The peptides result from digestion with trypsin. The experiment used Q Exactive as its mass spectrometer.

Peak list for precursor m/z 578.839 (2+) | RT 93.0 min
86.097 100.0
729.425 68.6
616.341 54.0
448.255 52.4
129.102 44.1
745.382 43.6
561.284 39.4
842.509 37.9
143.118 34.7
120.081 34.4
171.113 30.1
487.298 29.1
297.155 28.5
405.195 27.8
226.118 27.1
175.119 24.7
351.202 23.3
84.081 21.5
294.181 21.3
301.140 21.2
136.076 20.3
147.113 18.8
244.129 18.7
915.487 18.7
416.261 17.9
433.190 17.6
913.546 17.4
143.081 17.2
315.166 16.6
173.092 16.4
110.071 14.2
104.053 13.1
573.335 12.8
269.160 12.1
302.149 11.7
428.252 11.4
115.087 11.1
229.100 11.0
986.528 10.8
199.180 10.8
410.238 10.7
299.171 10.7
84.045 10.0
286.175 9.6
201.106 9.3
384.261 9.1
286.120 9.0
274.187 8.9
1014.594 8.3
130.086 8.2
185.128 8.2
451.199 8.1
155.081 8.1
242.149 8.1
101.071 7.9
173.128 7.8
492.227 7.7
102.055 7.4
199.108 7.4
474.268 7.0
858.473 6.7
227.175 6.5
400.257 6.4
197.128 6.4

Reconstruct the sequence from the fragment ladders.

A precursor at m/z 578.839 with charge 2+ means a neutral mass of 1155.663 Da.

y fragments, read from the C-terminus, starting with one water and one proton (19.018):
y1 175.119: +156.101 = R
y? 416.261: +241.142 = possibly L/I + Q (order not shown)
y? 487.298: +71.037 = A
y? 616.341: +129.043 = E
y? 729.425: +113.084 = L/I
y? 842.509: +113.084 = L/I
y? 913.546: +71.037 = A
y? 1014.594: +101.048 = T
From the last y ion to the whole peptide (MH+): 142.08 = perhaps A + A

b ladder from the N-terminus, baseline proton = 1.007:
b2 143.081: +142.074 = perhaps A + A
b3 244.129: +101.048 = T
b4 315.166: +71.037 = A
b5 428.252: +113.086 = L/I

Together the steps give {142.074}TALLEA{241.142}R, with each open stretch written as its mass. L is written for L/I.

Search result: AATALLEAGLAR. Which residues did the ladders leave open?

AA accounts for the 142.074 gap (calc. 142.074).
GLA accounts for the 241.142 gap (calc. 241.143).
The peptide's calculated mass is 1155.661 Da.

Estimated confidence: confident, 99%
Labelled peaks:
imm(L/I) 86.097
y7 729.425
y6 616.341
y8 842.509
y5 487.298
b4-H2O 297.155
b3-H2O 226.118
y1 175.119
b3 244.129
y4 416.261
y9 913.546
b2 143.081
b4 315.166
b5 428.252
a2 115.087
b5-H2O 410.238
imm(E-H2O) 84.045
int. TAL 286.175
y10 1014.594
imm(E) 102.055
a5 400.257
Probably mixed in: GLAGLGDVAEVR [z=2] - b2 171.113, b3 242.149, y2 274.187, b4 299.171, y4 474.268, y5 573.335, y7 745.382, y8 858.473, y9 915.487, y10 986.528